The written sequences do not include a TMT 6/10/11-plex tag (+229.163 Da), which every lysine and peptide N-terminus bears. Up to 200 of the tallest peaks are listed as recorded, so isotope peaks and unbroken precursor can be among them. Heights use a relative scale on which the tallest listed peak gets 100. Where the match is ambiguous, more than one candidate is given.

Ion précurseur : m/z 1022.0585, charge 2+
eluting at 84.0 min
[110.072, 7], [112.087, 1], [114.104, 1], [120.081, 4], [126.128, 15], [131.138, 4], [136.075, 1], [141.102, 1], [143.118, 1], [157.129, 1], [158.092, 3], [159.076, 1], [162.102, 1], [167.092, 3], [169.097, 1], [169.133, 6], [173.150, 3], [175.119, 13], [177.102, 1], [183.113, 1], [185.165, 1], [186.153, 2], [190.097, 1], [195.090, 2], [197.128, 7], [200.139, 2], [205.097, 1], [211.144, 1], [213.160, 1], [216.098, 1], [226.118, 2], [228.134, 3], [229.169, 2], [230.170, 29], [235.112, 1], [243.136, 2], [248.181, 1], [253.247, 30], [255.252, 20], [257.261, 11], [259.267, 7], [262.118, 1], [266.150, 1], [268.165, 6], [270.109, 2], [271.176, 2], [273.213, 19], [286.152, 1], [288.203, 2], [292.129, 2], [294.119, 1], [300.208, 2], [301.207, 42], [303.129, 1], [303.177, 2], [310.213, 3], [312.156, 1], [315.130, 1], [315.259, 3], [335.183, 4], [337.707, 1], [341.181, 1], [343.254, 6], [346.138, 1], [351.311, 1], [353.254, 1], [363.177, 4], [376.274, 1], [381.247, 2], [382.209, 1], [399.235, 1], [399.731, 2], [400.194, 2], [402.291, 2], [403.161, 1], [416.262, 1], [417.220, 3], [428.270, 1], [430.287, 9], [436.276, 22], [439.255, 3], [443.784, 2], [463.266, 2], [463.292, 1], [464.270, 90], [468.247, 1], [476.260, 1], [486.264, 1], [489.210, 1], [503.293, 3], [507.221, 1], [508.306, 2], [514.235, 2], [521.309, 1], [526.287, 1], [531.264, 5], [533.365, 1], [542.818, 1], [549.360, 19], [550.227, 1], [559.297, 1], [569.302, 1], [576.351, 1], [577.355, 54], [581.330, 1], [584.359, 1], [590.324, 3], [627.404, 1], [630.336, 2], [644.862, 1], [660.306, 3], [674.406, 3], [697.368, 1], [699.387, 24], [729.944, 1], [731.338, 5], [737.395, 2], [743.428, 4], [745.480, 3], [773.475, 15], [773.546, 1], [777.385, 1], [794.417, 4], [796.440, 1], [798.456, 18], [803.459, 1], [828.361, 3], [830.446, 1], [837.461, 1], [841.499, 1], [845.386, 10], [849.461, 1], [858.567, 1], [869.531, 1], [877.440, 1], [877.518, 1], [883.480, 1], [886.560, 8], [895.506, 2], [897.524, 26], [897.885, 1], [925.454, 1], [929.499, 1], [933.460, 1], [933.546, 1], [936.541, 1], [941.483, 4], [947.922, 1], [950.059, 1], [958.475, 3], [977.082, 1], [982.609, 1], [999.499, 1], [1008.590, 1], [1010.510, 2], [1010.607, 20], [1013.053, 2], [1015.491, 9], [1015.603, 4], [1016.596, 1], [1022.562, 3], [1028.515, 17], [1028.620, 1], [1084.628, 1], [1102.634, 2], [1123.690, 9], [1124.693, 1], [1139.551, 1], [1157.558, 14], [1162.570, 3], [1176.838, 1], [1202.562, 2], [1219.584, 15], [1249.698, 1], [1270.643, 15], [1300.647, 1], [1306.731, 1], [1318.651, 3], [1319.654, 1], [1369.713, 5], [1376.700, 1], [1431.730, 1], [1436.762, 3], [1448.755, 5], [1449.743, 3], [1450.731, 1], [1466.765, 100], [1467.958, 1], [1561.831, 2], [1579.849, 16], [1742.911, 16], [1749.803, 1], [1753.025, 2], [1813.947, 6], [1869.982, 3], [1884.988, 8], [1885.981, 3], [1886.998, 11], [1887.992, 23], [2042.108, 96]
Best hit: AYLPVIESFGFSSQLR
Confidence: almost certain, 99%
Chemical formula: C93[13C]4H148N21[15N]O26
Error: -0.7 ppm
Observed mass: 2042.102 Da
Order not shown by the fragments: none
Interpreted peaks:
* 112.087 = R-17 immonium
* 120.081 = F immonium
* 126.128 = reporter
* 131.138 = reporter
* 136.075 = Y immonium
* 158.092 = y1-17
* 169.133 = internal-PV-28
* 175.119 = y1
* 177.102 = internal-FG-28
* 185.165 = internal-VI-28
* 197.128 = internal-PV
* 205.097 = internal-FG
* 211.144 = internal-LP
* 213.160 = internal-VI
* 216.098 = internal-SQ
* 230.170 = whole tag
* 243.136 = internal-IE
* 271.176 = y2-17
* 273.213 = a1
* 288.203 = y2
* 292.129 = internal-SFG
* 301.207 = b1
* 303.129 = internal-SSQ
* 310.213 = internal-LPV
* 399.235 = y3-17
* 416.262 = y3
* 436.276 = a2
* 439.255 = internal-PVIE
* 464.270 = b2
* 486.264 = y4-17
* 503.293 = y4
* 526.287 = internal-PVIES
* 549.360 = a3
* 577.355 = b3
* 590.324 = y5
* 674.406 = b4
* 737.395 = y6
* 745.480 = a5
* 773.475 = b5
* 777.385 = y7-17
* 794.417 = y7
* 858.567 = a6
* 886.560 = b6
* 941.483 = y8
* 1010.510 = y9-18
* 1013.053 = precursor-18^2
* 1015.603 = b7
* 1028.515 = y9
* 1084.628 = b8-18
* 1102.634 = b8
* 1139.551 = y10-18
* 1157.558 = y10
* 1249.698 = b9
* 1270.643 = y11
* 1306.731 = b10
* 1369.713 = y12
* 1448.755 = y13-18
* 1466.765 = y13
* 1561.831 = y14-18
* 1579.849 = y14
* 1742.911 = y15

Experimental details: The sample was obtained from Lathyrus oleraceus subsp. oleraceus. Sample details: material: seed protein isolate. Cleavage enzyme: trypsin. Source instrument: Q Exactive.